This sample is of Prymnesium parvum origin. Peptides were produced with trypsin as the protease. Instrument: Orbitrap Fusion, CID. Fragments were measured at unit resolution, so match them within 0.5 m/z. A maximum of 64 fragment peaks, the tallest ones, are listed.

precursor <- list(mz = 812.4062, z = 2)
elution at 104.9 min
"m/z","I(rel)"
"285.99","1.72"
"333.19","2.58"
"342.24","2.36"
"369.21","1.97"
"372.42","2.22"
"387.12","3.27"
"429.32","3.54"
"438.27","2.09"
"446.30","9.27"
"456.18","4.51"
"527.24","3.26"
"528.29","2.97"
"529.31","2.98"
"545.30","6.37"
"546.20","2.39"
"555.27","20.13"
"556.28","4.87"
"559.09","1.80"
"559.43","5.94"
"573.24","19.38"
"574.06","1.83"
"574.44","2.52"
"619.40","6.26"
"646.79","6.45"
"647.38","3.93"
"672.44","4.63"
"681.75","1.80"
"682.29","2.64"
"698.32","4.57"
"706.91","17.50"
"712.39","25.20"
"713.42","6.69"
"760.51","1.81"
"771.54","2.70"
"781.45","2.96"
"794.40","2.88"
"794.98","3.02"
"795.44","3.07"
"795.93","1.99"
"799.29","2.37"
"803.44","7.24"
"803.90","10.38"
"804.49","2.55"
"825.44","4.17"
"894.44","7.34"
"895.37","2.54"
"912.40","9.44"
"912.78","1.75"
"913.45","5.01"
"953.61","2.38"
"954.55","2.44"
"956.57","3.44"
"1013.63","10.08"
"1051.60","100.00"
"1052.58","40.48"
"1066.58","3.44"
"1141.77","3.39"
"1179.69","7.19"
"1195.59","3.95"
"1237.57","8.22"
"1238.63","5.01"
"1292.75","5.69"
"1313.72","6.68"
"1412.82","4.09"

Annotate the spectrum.
- y5, 429.32
- y7, 712.39
- y8, 825.44
- y9, 954.55
- y10, 1051.60
- y11, 1237.57
- y11 2+, 619.40
- y13 2+, 698.32
- b4, 387.12
- b5, 573.24
- b7, 799.29
- b8, 912.40
- b10, 1195.59
- b4-H2O, 369.21
- b5-H2O, 555.27
- b7-H2O, 781.45
- b8-H2O, 894.44
- a5, 545.30
- parent-H2O 2+, 803.44
- b5-H2O isotope, 556.28
- b5 isotope, 574.06
- y7 isotope, 713.42
- b8-H2O isotope, 895.37
- y10 isotope, 1052.58
- y11 isotope, 1238.63

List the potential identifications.
VEGTWPELPWGPAGK (high)

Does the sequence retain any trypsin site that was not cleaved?
No missed cleavages.

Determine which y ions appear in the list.
y5, y7, y8, y9, y10, y11 and y13.

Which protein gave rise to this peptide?
methionine synthase (AB1Y20_000608, A0AB34K906), residues 63 to 77.

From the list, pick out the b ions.
b4, b5, b7, b8 and b10.